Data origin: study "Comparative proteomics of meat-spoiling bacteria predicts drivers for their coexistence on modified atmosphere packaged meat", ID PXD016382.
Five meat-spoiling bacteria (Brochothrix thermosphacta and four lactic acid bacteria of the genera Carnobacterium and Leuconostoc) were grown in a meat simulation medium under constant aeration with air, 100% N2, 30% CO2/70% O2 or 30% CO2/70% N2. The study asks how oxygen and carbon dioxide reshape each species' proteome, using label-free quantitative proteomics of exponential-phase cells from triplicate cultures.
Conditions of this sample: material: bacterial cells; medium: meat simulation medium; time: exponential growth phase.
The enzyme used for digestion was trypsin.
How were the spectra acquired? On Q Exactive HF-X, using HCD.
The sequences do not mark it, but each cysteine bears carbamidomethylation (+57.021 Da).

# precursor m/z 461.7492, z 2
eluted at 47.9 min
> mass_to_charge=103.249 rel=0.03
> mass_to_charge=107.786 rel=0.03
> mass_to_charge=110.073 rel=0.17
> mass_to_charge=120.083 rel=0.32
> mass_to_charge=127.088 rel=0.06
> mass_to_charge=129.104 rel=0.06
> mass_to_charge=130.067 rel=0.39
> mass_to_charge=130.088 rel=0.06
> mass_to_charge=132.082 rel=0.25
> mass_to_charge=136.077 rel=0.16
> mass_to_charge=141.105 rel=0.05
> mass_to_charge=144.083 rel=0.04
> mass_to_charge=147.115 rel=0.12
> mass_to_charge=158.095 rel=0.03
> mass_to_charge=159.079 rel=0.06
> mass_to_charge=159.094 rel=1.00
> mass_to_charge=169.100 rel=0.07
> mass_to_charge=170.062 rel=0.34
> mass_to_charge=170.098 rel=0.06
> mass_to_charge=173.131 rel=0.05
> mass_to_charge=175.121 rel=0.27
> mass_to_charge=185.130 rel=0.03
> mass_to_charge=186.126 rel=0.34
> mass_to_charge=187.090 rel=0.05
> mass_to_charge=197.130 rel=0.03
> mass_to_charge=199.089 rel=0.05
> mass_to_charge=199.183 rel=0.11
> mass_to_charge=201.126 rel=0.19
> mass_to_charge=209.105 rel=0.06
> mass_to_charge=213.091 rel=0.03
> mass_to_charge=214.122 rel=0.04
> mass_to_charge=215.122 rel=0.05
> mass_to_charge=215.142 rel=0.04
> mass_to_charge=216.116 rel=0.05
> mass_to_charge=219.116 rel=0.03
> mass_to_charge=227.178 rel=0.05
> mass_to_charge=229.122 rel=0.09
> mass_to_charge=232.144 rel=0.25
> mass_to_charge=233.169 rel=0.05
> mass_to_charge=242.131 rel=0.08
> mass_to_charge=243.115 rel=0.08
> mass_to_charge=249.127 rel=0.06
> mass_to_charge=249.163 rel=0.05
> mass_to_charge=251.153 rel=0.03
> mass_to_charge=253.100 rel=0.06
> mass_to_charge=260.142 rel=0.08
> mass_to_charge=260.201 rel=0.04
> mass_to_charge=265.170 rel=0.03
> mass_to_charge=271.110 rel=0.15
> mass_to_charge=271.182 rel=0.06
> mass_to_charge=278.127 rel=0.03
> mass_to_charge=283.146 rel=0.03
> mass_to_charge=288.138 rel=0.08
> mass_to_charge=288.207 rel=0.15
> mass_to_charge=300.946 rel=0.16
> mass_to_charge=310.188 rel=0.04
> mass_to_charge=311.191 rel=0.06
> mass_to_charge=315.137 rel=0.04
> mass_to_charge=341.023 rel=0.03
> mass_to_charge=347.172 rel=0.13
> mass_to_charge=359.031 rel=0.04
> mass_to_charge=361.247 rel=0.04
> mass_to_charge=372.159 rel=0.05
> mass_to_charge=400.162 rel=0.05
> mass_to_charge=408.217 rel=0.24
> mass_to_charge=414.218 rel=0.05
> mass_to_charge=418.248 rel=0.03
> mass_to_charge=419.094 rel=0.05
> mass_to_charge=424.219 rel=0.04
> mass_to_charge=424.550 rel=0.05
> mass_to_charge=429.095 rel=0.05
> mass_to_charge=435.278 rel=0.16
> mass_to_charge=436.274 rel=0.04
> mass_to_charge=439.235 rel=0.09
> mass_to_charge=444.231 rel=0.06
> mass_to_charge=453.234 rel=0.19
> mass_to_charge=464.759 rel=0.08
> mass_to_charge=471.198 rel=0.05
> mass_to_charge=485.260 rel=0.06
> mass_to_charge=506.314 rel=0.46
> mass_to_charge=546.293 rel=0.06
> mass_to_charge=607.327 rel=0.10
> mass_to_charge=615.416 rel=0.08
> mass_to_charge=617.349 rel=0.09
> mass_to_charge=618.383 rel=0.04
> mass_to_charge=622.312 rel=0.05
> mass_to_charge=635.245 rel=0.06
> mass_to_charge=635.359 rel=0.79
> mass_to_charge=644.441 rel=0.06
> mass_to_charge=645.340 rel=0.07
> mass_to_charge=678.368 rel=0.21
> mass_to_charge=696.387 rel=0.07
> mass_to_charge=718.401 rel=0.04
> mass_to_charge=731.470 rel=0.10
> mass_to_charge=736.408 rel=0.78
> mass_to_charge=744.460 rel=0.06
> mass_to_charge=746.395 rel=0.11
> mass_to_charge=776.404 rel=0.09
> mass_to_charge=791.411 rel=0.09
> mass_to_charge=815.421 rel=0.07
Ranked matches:
  WTEAFLR (0.99)
Molecular formula: C44H63N11O11
Explained intensity: 39%
Cleavages seen: 6 of 6
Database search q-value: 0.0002
Protein: Putative 3-methyladenine DNA glycosylase (RAK27_05060, A0AAW9JWZ4)
Protein positions: 174-180
Organism: Carnobacterium maltaromaticum
Assignments: 120.08 is imm(F), 158.10 is y1-NH3, 159.09 is imm(W), 175.12 is y1, 260.14 is a2, 271.18 is y2-NH3, 288.14 is b2, 288.21 is y2, 418.25 is y3-NH3, 435.28 is y3, 453.23 is prec-NH3(2+), 506.31 is y4, 617.35 is y5-H2O, 635.36 is y5, 718.40 is y6-H2O, 736.41 is y6